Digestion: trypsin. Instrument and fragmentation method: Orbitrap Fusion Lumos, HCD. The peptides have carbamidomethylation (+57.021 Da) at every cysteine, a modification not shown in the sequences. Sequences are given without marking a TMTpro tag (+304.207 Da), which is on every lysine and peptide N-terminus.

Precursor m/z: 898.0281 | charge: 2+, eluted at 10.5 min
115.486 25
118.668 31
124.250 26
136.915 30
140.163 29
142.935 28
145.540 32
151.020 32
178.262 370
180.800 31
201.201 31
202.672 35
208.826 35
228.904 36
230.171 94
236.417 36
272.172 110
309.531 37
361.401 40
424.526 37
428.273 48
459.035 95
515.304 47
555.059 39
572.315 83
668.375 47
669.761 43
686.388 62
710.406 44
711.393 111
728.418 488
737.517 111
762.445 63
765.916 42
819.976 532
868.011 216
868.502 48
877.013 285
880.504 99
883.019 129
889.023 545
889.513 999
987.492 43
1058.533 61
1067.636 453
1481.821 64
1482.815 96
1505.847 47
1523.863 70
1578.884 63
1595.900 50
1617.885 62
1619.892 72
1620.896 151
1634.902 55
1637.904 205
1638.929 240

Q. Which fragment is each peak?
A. 272.172 is y2 +PR | 428.273 is y3 +R | 515.304 is y4 +S | 728.418 is y7 +AAA | 987.492 is y10 +GSD | 1058.533 is y11 +A | 737.517 is b1 +K | 1067.636 is b5 | 762.445 is b10^2 | 710.406 is y7-H2O | 711.393 is y7-NH3 | 889.023 is precursor-H2O^2 | 889.513 is precursor-NH3^2

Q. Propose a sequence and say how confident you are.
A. KAGSDAAASRPR (prob. 0.99)

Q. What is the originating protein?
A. Large ribosomal subunit protein eL6 (Rpl6, P47911), residues 18 to 29.

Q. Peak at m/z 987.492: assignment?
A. The peak at m/z 987.492 comes from y10, that is, the last 10 residues (GSDAAASRPR), charge 1+.

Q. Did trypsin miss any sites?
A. Number missed: 1, directly after K1.